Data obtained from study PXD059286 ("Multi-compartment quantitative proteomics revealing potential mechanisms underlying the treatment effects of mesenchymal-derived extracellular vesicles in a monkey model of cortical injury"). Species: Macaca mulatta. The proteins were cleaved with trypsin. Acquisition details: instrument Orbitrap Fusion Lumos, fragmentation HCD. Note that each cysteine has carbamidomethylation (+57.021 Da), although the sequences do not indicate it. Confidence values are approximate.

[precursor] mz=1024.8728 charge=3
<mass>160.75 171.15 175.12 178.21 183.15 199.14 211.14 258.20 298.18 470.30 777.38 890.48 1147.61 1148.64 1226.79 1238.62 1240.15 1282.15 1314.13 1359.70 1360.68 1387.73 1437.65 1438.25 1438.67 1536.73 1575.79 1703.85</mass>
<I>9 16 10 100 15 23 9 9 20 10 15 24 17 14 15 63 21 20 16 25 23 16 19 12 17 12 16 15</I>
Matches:
1. VVTPLSPPTNLHLETNPDTGVLTVSWER (probable, 90%)
Precursor error: +1.2 ppm | Cleavages seen: 9 of 27 | Organism: Macaca mulatta | Residues the ladder does not order: T3-L5, P7-L13, E14-N16, P17-D18, T19-V21, T23-E27
Peaks accounted for:
* 175.12 = y1
* 777.38 = y6
* 890.48 = y7
* 1147.61 = y10
* 1359.70 = y12
* 1703.85 = y15
* 1238.62 = y22++
* 1282.15 = y23++
* 199.14 = b2
* 1240.15 = b24-NH3++
* 171.15 = a2
* 183.15 = int PL-CO
* 211.14 = int PL
* 298.18 = int VTP